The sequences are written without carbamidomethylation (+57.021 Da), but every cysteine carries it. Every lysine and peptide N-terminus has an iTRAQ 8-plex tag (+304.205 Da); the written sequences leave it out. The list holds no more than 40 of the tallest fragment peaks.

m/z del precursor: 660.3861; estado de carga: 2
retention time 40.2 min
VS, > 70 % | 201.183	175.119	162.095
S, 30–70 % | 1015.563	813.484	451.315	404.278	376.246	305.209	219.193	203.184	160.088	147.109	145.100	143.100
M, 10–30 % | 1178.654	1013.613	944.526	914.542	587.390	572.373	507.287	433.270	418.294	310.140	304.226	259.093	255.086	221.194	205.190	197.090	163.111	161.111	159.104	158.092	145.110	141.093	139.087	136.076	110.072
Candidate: AMPETVVIR - 98%
Elemental formula: C51[13C]7H102N15[15N]O16S
Precursor mass error: -0.7 ppm
Intensity explained: 21%
Cleavages seen: 4 of 8
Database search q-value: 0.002
Observed mass: 1318.758 Da
Peak assignments: y1-NH3 at 158.092, y1 at 175.119, b1 at 376.246, b2 at 507.287, y5 at 587.390, y7 at 813.484, y8 at 944.526

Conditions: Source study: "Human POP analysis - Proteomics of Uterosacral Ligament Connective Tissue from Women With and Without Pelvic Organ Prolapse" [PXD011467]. Sample from Homo sapiens. Conditions of this sample: material: uterosacral ligament connective tissue. enzyme=trypsin. For these measurements the instrument was Q Exactive.